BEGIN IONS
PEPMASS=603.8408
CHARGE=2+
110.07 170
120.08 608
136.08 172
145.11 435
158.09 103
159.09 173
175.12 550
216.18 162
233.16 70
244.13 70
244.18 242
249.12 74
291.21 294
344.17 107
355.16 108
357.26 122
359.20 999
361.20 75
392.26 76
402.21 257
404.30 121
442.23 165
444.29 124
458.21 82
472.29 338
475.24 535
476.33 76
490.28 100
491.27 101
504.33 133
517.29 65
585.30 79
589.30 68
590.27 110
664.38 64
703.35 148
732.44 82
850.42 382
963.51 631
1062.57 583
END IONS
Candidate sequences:
- (itraq4)-VLFIDNWR 99%
Formula: C55[13C]3H87N14[15N]O13; Mass error: -0.7 ppm; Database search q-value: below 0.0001; Protein's organism: Mus musculus; Neutral mass: 1205.667 Da; Residues the ladder does not order: none
Assigned peaks: 963.51 = y7; 120.08 = Imm-F; 175.12 = y1; 475.24 = y3; 145.11 = tag ion; 850.42 = y6; 244.18 = b1; 159.09 = Imm-W; 216.18 = a1; 703.35 = y5; 504.33 = b3; 357.26 = b2; 590.27 = y4; 344.17 = y2-17; 158.09 = y1-17; 732.44 = b5; 458.21 = y3-17; 476.33 = a3; 361.20 = y2

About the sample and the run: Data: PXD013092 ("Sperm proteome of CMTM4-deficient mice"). Organism(s): Mus musculus. Conditions of this sample: material: sperm; itraq mix: Cmtm4 knockout and wild type. Digest: trypsin. The measurements were made on Q Exactive.